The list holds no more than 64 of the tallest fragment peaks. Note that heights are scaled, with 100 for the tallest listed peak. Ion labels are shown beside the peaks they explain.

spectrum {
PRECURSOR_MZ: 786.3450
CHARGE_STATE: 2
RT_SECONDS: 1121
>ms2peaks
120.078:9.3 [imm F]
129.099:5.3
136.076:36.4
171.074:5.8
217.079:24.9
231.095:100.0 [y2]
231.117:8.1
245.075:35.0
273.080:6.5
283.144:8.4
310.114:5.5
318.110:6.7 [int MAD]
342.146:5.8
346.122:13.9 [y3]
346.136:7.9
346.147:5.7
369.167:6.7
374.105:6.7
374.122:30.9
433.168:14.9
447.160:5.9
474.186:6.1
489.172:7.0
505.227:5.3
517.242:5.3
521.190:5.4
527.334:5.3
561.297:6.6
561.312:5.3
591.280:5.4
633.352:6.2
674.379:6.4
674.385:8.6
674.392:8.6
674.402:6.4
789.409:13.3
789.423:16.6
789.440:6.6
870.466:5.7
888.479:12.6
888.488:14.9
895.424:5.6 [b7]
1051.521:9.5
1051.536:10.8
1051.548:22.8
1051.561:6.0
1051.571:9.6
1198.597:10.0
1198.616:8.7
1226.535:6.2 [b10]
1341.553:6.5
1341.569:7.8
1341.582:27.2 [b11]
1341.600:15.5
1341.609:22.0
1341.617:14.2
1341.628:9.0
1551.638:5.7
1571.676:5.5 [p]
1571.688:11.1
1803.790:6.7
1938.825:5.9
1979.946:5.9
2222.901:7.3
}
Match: KTQQFFDEMADPD (0.90)
Modifications: none
Formula: C68H98N16O25S
Precursor error: +9.2 ppm
Matched intensity: 23%
Bond coverage: 3 of 12
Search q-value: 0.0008
Protein match: V-type proton ATPase 116 kDa subunit a 1 (ATP6V0A1, Q93050)
Species: Homo sapiens
Precursor neutral mass: 1570.675 Da

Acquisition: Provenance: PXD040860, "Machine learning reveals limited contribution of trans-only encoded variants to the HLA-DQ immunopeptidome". The sample under study is from Homo sapiens. The sample: run type: fraction series; strain: IHW09061; material: HLA-homozygous B lymphoblastoid cells; medium: RPMI with 15% fetal bovine serum and sodium pyruvate; extract: HLA-DQ-bound peptides (SPVL3 antibody affinity eluate); fraction: RP-HPLC fraction 21. Prep note: protease digestion skipped. These spectra were measured on TripleTOF 5600.